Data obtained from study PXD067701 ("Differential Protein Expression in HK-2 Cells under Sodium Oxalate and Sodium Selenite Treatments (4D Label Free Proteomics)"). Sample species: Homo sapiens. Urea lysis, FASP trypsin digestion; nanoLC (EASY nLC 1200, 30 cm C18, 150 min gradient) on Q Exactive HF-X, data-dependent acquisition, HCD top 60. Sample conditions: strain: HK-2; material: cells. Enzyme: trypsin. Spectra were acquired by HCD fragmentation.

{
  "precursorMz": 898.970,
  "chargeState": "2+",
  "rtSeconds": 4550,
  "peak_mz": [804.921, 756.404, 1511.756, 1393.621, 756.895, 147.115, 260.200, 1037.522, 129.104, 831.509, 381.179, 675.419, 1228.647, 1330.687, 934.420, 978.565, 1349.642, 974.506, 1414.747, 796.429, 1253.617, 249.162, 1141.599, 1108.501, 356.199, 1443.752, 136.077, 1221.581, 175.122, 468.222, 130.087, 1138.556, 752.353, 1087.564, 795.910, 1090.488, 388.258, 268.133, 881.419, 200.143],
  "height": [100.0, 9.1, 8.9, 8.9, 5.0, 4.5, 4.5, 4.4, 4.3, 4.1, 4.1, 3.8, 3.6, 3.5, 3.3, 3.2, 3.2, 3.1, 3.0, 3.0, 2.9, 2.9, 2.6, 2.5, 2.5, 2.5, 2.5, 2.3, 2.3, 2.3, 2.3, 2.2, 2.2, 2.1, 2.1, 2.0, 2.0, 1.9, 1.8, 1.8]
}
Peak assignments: 129.104 is y1-H2O, 130.087 is y1-NH3, 136.077 is Imm-Y, 147.115 is y1, 260.200 is y2, 268.133 is b3-H2O, 381.179 is internal PPGE, 388.258 is y3, 675.419 is y6, 756.404 is y14^2, 795.910 is y15-H2O^2, 804.921 is y15^2, 831.509 is y8, 978.565 is y9, 1228.647 is y11, 1414.747 is y13, 1511.756 is y14
Top candidate: STPPGESYFGVSSLQLK 99%
Elemental formula: C81H125N19O27
Intensity explained: 70%
From protein: Serine/arginine repetitive matrix protein 2 (SRRM2, Q9UQ35)
Cleavage: one end was not made by the enzyme
Residues whose order the peaks leave open: S1-T2, G5-E6, S7-Y8, G10-V11, S12-L14